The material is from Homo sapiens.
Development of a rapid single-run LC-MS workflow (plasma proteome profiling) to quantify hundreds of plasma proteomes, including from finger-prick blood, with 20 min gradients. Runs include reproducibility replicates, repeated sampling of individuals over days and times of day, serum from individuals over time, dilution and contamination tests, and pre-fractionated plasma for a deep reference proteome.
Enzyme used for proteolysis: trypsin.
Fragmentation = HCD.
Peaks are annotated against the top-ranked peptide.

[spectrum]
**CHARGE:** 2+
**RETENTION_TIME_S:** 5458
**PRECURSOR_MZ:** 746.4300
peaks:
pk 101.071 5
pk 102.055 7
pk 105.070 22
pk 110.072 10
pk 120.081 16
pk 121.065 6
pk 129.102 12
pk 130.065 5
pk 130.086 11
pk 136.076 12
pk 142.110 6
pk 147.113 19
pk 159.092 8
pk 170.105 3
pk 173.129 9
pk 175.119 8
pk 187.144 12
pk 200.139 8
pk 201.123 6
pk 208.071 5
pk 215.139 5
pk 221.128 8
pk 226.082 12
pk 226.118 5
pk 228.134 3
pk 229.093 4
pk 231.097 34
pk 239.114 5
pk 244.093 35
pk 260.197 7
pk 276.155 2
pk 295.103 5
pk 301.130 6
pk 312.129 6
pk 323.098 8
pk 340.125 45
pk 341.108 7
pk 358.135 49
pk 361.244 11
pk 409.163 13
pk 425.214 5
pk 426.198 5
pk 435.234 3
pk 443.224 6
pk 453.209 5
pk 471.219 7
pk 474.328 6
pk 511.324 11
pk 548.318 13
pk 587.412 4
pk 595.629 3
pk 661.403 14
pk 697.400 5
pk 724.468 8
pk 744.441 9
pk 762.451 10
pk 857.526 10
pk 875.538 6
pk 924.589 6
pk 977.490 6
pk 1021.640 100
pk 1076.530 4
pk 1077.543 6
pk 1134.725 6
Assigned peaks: 147.113 (y(1) +K); 260.197 (y(2) +I); 361.244 (y(3) +T); 474.328 (y(4) +I); 587.412 (y(5) +L); 724.468 (y(6) +H); 924.589 (y(8) +SL); 1021.640 (y(9) +P); 511.324 (y(9) 2+); 1134.725 (y(10) +L); 244.093 (b(2) +EN); 358.135 (b(3) +N); 471.219 (b(4) +L); 129.102 (y(1)-H2O); 130.086 (y(1)-NH3); 226.082 (b(2)-H2O); 340.125 (b(3)-H2O); 341.108 (b(3)-NH3); 453.209 (b(4)-H2O); 102.055 (a(1)); 443.224 (a(4)); 173.129 (internal-SL-CO); 187.144 (internal-IT-CO); 200.139 (internal-NL-CO); 201.123 (internal-SL); 215.139 (internal-IT); 228.134 (internal-NL); 229.093 (internal-NN); 435.234 (internal-PSLH); 548.318 (internal-PSLHL); 661.403 (internal-PSLHLI); 110.072 (imm. H)
Peptide matches: {"ENNLPSLHLITIK": 0.99}
Modifications: none
Calculated mass: 1490.8457 Da
Mass error: -0.2 ppm
Protein: Protocadherin-12 (PCDH12, Q9NPG4)
Residues: 471-483
Measured neutral mass: 1490.845 Da